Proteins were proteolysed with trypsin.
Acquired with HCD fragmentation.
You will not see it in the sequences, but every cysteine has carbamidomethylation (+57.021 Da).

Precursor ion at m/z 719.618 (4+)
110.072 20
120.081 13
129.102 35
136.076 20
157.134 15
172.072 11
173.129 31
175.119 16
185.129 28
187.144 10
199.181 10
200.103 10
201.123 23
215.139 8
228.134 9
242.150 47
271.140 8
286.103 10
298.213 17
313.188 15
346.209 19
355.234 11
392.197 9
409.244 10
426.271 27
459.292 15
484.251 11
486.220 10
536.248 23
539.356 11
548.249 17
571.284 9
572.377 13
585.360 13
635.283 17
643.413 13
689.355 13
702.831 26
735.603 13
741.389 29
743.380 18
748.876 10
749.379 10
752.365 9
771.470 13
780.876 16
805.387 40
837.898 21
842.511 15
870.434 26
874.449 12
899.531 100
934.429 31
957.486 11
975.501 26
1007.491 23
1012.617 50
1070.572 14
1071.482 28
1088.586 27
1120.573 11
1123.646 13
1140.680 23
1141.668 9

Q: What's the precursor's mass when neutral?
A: 2874.443 Da = 4 × (m/z − 1.00728).

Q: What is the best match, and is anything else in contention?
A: LSDSTLKETLLNGVGYLHEGLSPM(ox)ER (0.99)

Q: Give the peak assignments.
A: 110.072 = H immonium | 136.076 = Y immonium | 173.129 = a(2) | 175.119 = y(1) | 201.123 = b(2) | 271.140 = NGV internal | 484.251 = y(4)-CH4SO | 486.220 = b(5)-H2O | 536.248 = y(9)^2 | 548.249 = y(4) | 571.284 = y(5)-CH4SO | 635.283 = y(5) | 702.831 = y(12)^2 | 741.389 = y(7)-CH4SO | 748.876 = y(14)-CH4SO^2 | 749.379 = y(14)-CH4SO^2 isotope | 752.365 = y(13)^2 | 780.876 = y(14)^2 | 805.387 = y(7) | 837.898 = y(15)^2 | 870.434 = y(8)-CH4SO | 874.449 = b(8) | 934.429 = y(8) | 957.486 = b(9)-H2O | 975.501 = b(9) | 1007.491 = y(9)-CH4SO | 1070.572 = b(10)-H2O | 1071.482 = y(9) | 1088.586 = b(10) | 1120.573 = y(10)-CH4SO

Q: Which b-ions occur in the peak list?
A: b2, b8, b9 and b10.

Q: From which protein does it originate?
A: U5 small nuclear ribonucleoprotein 200 kDa helicase (SNRNP200, O75643, Homo sapiens), residues 1604 to 1629.

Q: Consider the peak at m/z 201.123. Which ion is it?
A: What appears at m/z 201.123 is b(2), namely the first 2 residues (LS), charge 1+.

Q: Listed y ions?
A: y1, y4, y5, y7, y8, y9, y12, y13, y14 and y15.